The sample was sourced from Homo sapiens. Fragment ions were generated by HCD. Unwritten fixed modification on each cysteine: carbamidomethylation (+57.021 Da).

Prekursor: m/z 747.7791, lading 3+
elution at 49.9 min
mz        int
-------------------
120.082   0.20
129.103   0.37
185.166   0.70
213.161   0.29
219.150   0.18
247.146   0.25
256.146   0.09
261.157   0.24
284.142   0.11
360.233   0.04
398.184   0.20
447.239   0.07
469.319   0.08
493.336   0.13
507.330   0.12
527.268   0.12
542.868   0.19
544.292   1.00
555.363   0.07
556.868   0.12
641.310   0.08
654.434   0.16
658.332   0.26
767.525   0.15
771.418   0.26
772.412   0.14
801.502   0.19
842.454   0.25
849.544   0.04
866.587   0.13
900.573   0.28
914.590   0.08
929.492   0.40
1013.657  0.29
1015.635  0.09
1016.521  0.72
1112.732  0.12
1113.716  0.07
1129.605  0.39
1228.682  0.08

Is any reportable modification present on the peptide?
Negative.

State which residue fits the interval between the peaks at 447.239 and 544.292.
The spacing of 97.053 matches proline (P), whose residue mass is 97.053.

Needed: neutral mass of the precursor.
2240.315 Da; that is (m/z − 1.00728) times 3.

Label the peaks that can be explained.
544.29  y4
1016.52  y9
185.17  a2
929.49  y8
1129.61  y10
129.10  y1-H2O
1013.66  b9
213.16  b2
658.33  y5
771.42  y6
842.45  y7
247.15  internal VF
261.16  y2
120.08  immonium F
398.18  internal NPW
219.15  internal VF-CO
654.43  b6
767.53  b7
866.59  b8
1112.73  b10
507.33  b9^2
556.87  b10^2
527.27  y4-NH3
284.14  internal PW
256.15  internal PW-CO
469.32  b4
1228.68  y11
641.31  y5-NH3
447.24  y3
360.23  internal IVF

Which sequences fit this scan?
VIKQGKIVFVLSSALNPWNK (99%)